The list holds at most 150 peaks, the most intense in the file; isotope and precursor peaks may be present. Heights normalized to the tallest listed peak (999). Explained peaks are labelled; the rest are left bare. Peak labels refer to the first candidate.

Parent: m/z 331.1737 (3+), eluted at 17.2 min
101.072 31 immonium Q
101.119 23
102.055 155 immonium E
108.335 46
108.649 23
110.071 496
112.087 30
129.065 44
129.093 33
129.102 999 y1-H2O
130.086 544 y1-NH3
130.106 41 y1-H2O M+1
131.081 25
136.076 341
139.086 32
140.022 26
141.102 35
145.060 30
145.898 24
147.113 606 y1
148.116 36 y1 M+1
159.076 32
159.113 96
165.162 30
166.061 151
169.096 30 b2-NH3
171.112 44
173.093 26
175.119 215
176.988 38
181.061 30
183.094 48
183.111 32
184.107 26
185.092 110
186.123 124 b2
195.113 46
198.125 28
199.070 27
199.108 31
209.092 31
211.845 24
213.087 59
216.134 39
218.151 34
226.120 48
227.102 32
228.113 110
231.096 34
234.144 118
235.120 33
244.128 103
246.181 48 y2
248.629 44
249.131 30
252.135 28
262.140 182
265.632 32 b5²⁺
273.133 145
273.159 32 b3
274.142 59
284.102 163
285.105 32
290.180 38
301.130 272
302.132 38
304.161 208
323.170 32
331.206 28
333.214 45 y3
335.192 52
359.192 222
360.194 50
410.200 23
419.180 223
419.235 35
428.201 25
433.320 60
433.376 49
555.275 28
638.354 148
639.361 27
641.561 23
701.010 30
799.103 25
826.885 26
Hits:
1) KGSEQESVK (probable)
Modified residues: none | Elemental formula: C40H70N12O17 | Intensity explained: 34% | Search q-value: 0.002 | Source protein: cAMP-dependent protein kinase catalytic subunit alpha (Prkaca, P05132) | Location: 9-17 | Species: Mus musculus | Observed mass: 990.499 Da | Order not shown by the fragments: K1-G2, E4-Q5

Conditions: The sample was taken from Mus musculus. Protein digestion was performed with trypsin. Acquired on Q Exactive.